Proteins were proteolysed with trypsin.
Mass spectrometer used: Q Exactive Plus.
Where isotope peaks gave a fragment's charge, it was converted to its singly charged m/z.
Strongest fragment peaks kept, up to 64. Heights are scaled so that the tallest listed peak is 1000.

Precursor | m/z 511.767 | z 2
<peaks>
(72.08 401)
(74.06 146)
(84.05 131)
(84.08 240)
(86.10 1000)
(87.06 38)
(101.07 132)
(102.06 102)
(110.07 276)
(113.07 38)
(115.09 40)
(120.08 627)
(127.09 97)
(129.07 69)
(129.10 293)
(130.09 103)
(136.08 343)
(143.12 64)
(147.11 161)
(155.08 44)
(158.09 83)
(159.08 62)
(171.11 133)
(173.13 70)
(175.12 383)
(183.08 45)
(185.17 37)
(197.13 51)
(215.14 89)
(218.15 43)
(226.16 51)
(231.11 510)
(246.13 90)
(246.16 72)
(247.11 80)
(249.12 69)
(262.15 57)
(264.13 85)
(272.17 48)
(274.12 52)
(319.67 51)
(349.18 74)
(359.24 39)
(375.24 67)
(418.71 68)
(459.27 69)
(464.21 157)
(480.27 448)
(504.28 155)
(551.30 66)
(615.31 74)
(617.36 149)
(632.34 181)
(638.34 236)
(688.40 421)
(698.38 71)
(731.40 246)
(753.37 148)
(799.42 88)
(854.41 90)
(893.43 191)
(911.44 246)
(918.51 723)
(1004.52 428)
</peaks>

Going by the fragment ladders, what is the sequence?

From precursor m/z 511.767 and charge 2+, the neutral mass comes to 1021.519 Da.

From the C-terminus, the y series, with water plus one proton (19.018) as its origin:
y1 175.12: +156.10 = R
y2 262.15: +87.03 = S
y3 375.24: +113.09 = L/I
y4 504.28: +129.04 = E
y5 632.34: +128.06 = Q
y6 731.40: +99.06 = V
From the last y ion up to MH+: 291.13 = a mass that would fit Q + Y

These steps get as far as [291.13 Da]VQELSR, leaving the gaps open. L is written for L/I.

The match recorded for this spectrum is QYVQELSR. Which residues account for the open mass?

The gap of 291.13 is QY, calculated 291.122.
The peptide's calculated mass is 1021.519 Da.

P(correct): 0.99
Interpreted peaks: 86.10 is immonium L/I; 72.08 is immonium V; 175.12 is y1; 136.08 is immonium Y; 731.40 is y6; 632.34 is y5; 504.28 is y4; 101.07 is a1; 84.05 is immonium E-18; 102.06 is immonium E; 264.13 is a2; 158.09 is y1-17; 615.31 is y5-17; 375.24 is y3; 262.15 is y2; 274.12 is b2-18